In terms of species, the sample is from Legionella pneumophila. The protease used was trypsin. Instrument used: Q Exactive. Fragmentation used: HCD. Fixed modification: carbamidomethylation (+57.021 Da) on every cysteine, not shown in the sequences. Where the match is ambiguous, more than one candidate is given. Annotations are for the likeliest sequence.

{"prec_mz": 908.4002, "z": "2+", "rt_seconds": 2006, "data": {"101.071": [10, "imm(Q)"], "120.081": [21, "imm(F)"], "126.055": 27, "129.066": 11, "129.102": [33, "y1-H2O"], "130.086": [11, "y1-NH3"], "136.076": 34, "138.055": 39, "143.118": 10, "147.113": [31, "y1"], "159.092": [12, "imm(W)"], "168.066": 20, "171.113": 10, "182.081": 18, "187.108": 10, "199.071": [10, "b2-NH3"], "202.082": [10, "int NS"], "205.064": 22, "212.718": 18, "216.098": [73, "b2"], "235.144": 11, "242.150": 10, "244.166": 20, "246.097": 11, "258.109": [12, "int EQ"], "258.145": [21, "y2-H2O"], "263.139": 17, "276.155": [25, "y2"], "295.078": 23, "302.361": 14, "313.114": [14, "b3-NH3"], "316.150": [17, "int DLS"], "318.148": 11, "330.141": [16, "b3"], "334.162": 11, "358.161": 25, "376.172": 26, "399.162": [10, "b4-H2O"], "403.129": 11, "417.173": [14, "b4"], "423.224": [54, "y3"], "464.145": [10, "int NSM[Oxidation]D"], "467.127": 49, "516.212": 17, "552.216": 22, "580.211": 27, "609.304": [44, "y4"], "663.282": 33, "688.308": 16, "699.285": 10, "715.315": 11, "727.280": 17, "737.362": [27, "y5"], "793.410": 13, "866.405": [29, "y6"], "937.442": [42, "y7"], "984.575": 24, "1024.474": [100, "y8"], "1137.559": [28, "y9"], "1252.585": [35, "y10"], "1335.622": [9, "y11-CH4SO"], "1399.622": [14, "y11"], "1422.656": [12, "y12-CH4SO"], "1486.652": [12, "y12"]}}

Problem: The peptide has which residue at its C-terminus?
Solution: K (lysine).

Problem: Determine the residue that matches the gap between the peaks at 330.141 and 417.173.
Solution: For a gap of 87.032, the match is serine (S), with residue mass 87.032.

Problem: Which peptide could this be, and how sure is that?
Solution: TNNSM[Oxidation]DLSAEQWFEK (99%)